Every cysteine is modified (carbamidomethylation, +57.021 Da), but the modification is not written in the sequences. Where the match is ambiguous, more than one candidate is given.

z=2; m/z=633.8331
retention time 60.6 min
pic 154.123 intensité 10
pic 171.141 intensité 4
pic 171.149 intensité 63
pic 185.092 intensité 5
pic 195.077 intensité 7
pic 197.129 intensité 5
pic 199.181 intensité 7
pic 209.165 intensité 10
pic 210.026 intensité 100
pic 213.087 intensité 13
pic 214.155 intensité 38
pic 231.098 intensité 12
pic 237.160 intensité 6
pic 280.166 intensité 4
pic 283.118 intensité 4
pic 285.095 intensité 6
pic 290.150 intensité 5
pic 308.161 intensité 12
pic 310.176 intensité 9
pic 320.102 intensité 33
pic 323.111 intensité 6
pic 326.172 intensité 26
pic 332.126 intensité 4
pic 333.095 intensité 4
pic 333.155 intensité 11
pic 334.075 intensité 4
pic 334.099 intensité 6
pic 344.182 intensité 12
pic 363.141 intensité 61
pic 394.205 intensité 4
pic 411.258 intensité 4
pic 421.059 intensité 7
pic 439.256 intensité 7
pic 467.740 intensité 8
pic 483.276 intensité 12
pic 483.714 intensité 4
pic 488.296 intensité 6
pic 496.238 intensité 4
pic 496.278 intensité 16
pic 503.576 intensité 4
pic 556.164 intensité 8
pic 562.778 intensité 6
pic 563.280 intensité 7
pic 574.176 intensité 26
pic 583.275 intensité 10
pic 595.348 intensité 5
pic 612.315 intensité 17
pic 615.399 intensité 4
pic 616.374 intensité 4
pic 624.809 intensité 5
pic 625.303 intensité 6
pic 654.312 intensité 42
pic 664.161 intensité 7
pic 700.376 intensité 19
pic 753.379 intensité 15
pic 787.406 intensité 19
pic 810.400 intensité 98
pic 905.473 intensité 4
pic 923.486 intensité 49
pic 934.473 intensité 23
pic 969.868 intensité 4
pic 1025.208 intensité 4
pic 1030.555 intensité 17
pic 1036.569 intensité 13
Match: ETILGVASADYK
Estimated confidence: confident, 99%
Modifications: none
Elemental formula: C56H91N13O20
Mass error: +1.0 ppm
Matched intensity: 34%
Backbone bonds with an ion: 8 of 11
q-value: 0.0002
From protein: Elongation factor G (fusA, A0A916KMT9)
Residues: 474-485
Species: Dehalococcoides mccartyi
Observed mass: 1265.652 Da
Residues whose order the peaks leave open: E1-T2, A9-D10, Y11-K12
Matched peaks: 310.176 y2, 496.238 y4, 583.275 y5, 654.312 y6, 753.379 y7, 810.400 y8, 923.486 y9, 1036.569 y10, 231.098 b2, 344.182 b3, 905.473 y9-H2O, 213.087 b2-H2O, 326.172 b3-H2O, 439.256 b4-H2O, 496.278 b5-H2O, 595.348 b6-H2O

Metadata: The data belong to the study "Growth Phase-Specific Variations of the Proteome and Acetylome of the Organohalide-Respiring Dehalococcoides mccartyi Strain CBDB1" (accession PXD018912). The specimen is from Dehalococcoides mccartyi CBDB1. The sample: strain: CBDB1; material: cells; medium: carbonate-buffered synthetic medium with acetate, hydrogen and 1,2,3-trichlorobenzene. The digest was prepared with trypsin.